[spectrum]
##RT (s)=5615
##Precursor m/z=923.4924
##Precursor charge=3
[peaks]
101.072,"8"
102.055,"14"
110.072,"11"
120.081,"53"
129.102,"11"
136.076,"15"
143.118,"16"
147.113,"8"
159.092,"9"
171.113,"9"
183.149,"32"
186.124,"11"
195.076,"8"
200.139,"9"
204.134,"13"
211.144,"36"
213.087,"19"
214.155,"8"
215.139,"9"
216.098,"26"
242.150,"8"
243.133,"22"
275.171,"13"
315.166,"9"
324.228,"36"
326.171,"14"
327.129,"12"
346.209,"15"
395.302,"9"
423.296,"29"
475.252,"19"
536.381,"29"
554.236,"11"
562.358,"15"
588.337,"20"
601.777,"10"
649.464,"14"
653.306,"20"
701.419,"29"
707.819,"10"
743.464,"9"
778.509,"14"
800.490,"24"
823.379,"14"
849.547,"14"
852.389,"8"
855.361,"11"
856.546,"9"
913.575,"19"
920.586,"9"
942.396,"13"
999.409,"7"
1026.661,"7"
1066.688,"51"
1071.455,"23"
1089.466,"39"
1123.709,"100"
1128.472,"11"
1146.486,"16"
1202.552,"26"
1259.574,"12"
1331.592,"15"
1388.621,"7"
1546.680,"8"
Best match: unassigned
Observed mass: 2767.455 Da

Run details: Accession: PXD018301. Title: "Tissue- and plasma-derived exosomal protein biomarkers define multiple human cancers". Species listed for the study: Homo sapiens and Mus musculus. Conditions of this sample: strain: 4T1 (breast cancer cell line); material: exosomes from cell culture supernatant; extract: sequential ultracentrifugation, tryptic digest. The sample was digested using trypsin. Fragmentation was done with HCD.